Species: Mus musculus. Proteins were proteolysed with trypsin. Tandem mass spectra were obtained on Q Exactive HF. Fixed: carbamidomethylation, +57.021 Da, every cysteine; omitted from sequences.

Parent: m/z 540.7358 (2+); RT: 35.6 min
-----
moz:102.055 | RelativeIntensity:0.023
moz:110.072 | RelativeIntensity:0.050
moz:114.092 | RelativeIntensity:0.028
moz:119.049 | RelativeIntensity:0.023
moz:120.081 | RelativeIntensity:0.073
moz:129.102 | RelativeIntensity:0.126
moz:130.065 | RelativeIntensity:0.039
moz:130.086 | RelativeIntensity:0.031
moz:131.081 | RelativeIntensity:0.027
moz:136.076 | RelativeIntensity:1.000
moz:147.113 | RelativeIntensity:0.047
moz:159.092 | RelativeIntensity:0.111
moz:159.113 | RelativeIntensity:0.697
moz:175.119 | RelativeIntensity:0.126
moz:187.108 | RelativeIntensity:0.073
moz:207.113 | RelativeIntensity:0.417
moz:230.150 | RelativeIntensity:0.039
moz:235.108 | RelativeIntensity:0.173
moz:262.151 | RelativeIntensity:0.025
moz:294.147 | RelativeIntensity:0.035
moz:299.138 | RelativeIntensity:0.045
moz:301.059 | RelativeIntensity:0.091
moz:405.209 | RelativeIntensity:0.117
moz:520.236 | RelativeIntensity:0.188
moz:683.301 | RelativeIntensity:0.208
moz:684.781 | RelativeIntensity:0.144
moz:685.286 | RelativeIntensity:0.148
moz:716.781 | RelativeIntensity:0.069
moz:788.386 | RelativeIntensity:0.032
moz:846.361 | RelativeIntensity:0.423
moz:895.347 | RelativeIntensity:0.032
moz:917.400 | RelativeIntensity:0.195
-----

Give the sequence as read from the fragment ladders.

Charge 2+ and m/z 540.7358 put the neutral mass of the precursor at 1079.457 Da.

y series read C-terminus first; origin at water plus a proton (19.018):
y1 175.119: +156.101 = R
y3 405.209: +230.090 = perhaps E + T, or M + V (order unknown)
y4 520.236: +115.027 = D
y5 683.301: +163.065 = Y
y6 846.361: +163.060 = Y
y7 917.400: +71.039 = A
Beyond the last y ion, up to the whole peptide (MH+): 163.06 = Y

Partial sequence: YAYYD{230.090}R.

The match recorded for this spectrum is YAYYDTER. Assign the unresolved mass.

230.090 Da is TE, whose residues add up to 230.090.
Its calculated mass is 1079.456 Da, and the precursor gives 1079.457.

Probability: 0.99
Annotation:
* 175.12 = y1
* 405.21 = y3
* 520.24 = y4
* 683.30 = y5
* 846.36 = y6
* 917.40 = y7
* 235.11 = b2
* 207.11 = a2
* 102.06 = imm. E
* 136.08 = imm. Y